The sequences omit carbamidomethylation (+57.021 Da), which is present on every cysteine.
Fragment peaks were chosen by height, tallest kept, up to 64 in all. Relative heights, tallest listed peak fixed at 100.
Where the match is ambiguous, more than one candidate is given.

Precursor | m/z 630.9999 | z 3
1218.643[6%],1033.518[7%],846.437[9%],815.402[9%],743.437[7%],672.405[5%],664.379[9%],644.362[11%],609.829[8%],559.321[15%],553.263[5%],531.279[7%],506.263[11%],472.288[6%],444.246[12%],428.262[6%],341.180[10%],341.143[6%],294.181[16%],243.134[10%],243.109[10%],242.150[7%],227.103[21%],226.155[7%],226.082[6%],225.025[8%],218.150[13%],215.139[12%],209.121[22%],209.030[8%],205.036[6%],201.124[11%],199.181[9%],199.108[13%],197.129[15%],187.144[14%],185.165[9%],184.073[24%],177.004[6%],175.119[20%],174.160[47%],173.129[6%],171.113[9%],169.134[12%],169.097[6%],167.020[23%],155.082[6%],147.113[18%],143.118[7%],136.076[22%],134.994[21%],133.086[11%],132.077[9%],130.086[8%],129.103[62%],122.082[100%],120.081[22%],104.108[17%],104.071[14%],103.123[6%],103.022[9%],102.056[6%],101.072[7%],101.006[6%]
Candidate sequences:
- VGPGTEPGADLGPVISPEAK (0.90)
PTMs: none; Molecular formula: C83H135N21O29; Calculated mass: 1889.9735 Da; Share of listed intensity explained: 19%; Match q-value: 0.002; Neutral mass: 1889.978 Da
Peaks accounted for: 102.056: E immonium, 129.103: a2+, 130.086: y1-NH3+, 147.113: y1+, 201.124: y2-NH3+, 218.150: y2+, 226.155: a3+, 444.246: y4+, 531.279: y5+, 644.362: y6+, 743.437: y7+

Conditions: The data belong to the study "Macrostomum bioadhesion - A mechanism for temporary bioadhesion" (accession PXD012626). Sampled organism(s): Macrostomum lignano. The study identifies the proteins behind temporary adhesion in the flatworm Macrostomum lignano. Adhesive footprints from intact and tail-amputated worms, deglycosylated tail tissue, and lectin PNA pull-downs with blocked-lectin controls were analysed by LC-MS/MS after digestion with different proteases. The sample: strain: DV1. Cleaved with trypsin. Instrument and fragmentation method: Q Exactive, HCD.